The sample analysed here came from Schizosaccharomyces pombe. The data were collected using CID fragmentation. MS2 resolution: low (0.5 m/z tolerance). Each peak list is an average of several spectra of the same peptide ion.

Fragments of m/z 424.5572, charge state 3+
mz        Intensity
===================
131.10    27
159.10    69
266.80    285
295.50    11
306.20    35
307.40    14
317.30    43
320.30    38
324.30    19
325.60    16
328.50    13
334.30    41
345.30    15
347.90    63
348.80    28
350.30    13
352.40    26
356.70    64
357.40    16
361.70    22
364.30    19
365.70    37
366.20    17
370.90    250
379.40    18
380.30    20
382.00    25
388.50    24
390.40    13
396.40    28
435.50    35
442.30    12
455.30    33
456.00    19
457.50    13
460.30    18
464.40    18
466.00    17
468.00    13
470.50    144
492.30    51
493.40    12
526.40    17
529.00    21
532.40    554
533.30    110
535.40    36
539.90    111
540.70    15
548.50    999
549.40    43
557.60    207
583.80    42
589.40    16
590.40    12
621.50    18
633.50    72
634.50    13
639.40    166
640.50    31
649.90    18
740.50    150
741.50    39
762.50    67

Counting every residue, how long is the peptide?
Its length is 10 residues.

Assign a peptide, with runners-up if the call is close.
{"SAWFFTPLRF": "secure"}

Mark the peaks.
- 131.10: a2+
- 266.80: y4++
- 320.30: b5++
- 370.90: b6++
- 435.50: y3+
- 492.30: b4+
- 493.40: b4+ 13C
- 532.40: y4+
- 533.30: y4+ 13C
- 548.50: y8-H2O++
- 557.60: y8++
- 633.50: y5+
- 634.50: y5+ 13C
- 639.40: b5+
- 640.50: b5+ 13C
- 740.50: b6+
- 741.50: b6+ 13C
- 762.50: y6-H2O+

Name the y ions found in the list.
y3, y4, y5 and y8.

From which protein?
Large ribosomal subunit protein eL27A (rpl2701, O14388), residues 127 to 136 (not unique: other genes encoding it, 1).

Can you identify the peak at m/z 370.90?
m/z: 370.90 | Ion: b6++ | Description: the first 6 residues (SAWFFT), charge 2+

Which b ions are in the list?
b4, b5 and b6.